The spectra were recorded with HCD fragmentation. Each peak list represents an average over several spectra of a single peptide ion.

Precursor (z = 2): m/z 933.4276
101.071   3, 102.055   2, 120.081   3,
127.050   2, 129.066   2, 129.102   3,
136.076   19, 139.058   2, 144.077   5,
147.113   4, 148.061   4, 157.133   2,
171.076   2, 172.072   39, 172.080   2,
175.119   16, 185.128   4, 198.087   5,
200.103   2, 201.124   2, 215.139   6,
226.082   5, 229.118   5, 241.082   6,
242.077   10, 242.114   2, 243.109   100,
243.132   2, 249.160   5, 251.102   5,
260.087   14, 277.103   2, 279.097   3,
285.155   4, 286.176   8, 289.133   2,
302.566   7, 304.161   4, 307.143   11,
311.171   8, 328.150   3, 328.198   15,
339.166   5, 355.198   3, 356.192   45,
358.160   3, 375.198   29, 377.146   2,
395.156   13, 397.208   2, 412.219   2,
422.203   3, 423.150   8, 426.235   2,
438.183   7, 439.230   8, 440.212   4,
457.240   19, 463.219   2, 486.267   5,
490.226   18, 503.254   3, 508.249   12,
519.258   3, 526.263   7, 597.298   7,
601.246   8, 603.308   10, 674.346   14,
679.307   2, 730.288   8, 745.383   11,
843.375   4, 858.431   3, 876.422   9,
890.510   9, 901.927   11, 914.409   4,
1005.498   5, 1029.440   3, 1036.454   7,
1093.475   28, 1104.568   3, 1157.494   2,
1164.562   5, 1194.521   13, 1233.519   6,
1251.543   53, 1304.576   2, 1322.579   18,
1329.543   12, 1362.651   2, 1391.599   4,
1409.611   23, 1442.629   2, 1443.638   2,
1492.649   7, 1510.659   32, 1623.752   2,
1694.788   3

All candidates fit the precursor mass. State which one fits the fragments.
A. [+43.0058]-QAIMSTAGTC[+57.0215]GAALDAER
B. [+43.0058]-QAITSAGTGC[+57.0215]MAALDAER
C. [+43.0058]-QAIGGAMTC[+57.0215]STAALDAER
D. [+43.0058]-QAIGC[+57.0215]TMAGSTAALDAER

Choose B, [+43.0058]-QAITSAGTGC[+57.0215]MAALDAER. A count of matched b and y ions gives 13 for A, 21 for B, 15 for C and 13 for D.

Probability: 99%
Identified fragments:
- 101.071: imm(Q)
- 102.055: imm(E)
- 129.066: int AG
- 144.077: a1
- 157.133: int AI-28
- 172.072: b1
- 175.119: y1
- 185.128: int AI
- 201.124: int LD-28
- 215.139: int IT
- 226.082: b2-17
- 229.118: int LD
- 243.109: b2
- 286.176: int AIT
- 304.161: y2
- 328.198: a3
- 339.166: b3-17
- 356.192: b3
- 375.198: y3
- 439.230: b4-18
- 440.212: b4-17
- 457.240: b4
- 490.226: y4
- 526.263: b5-18
- 597.298: b6-18
- 603.308: y5
- 674.346: y6
- 745.383: y7
- 876.422: y8
- 1036.454: y9
- 1093.475: y10
- 1194.521: y11
- 1251.543: y12
- 1304.576: y13-18
- 1322.579: y13
- 1391.599: y14-18
- 1409.611: y14
- 1492.649: y15-18
- 1510.659: y15
- 1623.752: y16
- 1694.788: y17